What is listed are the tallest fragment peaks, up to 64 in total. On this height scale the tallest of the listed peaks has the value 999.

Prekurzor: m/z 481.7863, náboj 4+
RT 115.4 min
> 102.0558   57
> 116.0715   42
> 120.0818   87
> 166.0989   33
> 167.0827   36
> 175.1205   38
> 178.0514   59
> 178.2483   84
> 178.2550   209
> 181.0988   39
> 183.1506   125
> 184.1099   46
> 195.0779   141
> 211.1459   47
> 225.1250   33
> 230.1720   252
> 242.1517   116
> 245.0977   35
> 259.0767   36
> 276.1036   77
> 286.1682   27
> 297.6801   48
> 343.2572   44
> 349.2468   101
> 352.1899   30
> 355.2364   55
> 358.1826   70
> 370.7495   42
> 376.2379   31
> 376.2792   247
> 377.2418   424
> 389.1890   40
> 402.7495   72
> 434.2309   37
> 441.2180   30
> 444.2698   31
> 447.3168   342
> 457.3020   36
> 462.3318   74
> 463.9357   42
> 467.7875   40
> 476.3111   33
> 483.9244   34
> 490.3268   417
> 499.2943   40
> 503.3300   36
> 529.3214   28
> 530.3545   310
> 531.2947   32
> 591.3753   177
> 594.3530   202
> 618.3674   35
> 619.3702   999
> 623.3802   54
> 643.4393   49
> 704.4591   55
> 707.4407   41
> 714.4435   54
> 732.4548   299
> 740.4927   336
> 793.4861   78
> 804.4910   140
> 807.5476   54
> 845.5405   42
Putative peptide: (tmt)-FLEIIQM(ox)PLM(ox)AK(tmt), 99%
Monoisotopic mass: 1923.0979 Da
Precursor error: +9.4 ppm
Cleavages seen: 10 of 11
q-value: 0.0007
Species: Desulfitobacterium hafniense
Neutral mass: 1923.116 Da
What each peak is:
102.0558	immonium E
120.0818	immonium F
183.1506	internal PL-CO
211.1459	internal PL
230.1720	tag ion
242.1517	internal IQ
245.0977	internal M(ox)P
276.1036	internal QM(ox)
297.6801	y3^2
349.2468	a1
355.2364	internal IIQ
358.1826	internal M(ox)PL
370.7495	y5-CH4SO^2
376.2792	y1
377.2418	b1
389.1890	internal IQM(ox)
402.7495	y5^2
447.3168	y2
462.3318	a2
490.3268	b2
530.3545	y3-CH4SO
591.3753	a3
594.3530	y3
619.3702	b3
643.4393	y4-CH4SO
704.4591	a4
707.4407	y4
714.4435	b4-H2O
732.4548	b4
740.4927	y5-CH4SO
804.4910	y5
845.5405	b5

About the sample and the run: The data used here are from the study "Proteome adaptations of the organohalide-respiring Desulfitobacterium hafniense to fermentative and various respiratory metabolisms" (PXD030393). The sample was prepared from Desulfitobacterium hafniense DCB-2. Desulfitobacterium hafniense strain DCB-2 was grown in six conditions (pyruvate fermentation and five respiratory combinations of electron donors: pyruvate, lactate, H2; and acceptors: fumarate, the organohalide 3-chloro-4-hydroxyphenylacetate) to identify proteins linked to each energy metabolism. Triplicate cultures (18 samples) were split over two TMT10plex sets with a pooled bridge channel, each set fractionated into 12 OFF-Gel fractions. Conditions of this sample: strain: DCB-2; material: cells; extract: OFF-Gel peptide fraction; fraction: 07. Digestion of the proteins employed trypsin. These are HCD spectra acquired on Orbitrap Fusion Lumos.